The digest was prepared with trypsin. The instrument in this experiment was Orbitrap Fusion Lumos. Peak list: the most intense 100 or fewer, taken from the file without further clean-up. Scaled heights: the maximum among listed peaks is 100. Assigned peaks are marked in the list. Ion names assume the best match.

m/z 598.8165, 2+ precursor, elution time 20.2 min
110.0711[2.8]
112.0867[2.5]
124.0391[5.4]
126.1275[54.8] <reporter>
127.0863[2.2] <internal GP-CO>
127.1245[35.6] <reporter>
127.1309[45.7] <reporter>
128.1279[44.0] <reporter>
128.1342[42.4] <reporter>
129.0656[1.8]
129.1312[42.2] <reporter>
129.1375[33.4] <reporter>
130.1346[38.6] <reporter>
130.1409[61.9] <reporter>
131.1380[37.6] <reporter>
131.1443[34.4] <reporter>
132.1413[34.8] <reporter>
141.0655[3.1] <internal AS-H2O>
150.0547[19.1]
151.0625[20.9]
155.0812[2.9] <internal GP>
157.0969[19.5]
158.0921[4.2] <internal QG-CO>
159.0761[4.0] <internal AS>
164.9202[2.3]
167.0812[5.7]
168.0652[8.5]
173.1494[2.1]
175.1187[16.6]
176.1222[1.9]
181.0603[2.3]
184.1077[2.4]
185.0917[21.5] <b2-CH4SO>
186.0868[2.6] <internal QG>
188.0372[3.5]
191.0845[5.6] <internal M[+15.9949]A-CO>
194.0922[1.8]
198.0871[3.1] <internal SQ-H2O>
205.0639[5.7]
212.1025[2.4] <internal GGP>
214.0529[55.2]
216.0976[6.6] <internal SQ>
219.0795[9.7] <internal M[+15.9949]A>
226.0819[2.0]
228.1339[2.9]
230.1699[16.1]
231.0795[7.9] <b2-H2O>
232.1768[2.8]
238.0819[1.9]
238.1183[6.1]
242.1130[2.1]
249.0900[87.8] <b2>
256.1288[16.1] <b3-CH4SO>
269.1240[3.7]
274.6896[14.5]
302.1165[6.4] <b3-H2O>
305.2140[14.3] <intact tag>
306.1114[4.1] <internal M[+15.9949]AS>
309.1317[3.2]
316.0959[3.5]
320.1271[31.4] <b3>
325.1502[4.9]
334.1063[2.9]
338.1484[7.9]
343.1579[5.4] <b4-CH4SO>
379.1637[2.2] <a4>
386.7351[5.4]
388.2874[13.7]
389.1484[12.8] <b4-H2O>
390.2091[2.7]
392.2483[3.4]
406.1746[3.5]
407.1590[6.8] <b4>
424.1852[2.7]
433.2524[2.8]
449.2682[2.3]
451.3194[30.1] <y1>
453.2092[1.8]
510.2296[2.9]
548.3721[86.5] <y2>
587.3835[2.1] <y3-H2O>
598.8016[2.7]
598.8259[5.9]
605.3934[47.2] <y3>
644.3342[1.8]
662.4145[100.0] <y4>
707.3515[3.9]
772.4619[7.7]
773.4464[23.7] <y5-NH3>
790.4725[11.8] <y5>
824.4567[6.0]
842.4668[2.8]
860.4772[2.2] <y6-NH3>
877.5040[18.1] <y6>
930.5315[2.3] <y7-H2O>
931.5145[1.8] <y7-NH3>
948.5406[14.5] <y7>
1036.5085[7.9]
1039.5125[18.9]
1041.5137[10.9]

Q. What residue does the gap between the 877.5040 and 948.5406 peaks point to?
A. A gap of 71.0366 fits alanine (A), residue mass 71.0371.

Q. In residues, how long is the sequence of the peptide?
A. Length: 9 residues.

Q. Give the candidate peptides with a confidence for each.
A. TM[+15.9949]ASQGGPK[+304.2071] - 0.99

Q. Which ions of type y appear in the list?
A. y1, y2, y3, y4, y5, y6 and y7.

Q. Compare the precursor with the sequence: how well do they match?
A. Against the calculated m/z of 598.8169, the error is -0.6 ppm.